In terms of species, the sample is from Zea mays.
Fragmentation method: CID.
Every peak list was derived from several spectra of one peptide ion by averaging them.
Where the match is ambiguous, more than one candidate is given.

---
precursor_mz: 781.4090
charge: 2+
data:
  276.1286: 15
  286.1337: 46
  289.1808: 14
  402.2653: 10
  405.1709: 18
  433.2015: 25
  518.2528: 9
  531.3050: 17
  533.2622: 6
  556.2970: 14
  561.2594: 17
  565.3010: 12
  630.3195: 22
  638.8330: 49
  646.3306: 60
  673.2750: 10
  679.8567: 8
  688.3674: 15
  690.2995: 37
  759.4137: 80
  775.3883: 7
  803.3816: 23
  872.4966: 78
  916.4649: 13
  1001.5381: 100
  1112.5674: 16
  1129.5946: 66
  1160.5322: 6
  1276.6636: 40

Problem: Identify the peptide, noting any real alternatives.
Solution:
  DAVFQELLDEIAAK	very strong, 99%

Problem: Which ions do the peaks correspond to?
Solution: y3 = 289.1808, y4 = 402.2653, y5 = 531.3050, y6 = 646.3306, y7 = 759.4137, y8 = 872.4966, y9 = 1001.5381, y10 = 1129.5946, y10(2+) = 565.3010, y11 = 1276.6636, y11(2+) = 638.8330, y12(2+) = 688.3674, b3 = 286.1337, b4 = 433.2015, b5 = 561.2594, b6 = 690.2995, b7 = 803.3816, b8 = 916.4649, b10 = 1160.5322, y10-NH3 = 1112.5674, y10-H2O(2+) = 556.2970, y11-NH3(2+) = 630.3195, y12-NH3(2+) = 679.8567, b6-NH3 = 673.2750, a5 = 533.2622, a7 = 775.3883, internal-FQ = 276.1286, internal-FQE = 405.1709, internal-FQEL = 518.2528

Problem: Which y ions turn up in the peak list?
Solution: y3, y4, y5, y6, y7, y8, y9, y10, y11 and y12.

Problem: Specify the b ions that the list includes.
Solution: b3, b4, b5, b6, b7, b8 and b10.

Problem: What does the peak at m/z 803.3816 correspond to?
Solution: m/z 803.3816 represents b7, namely the first 7 residues (DAVFQEL), charge 1+.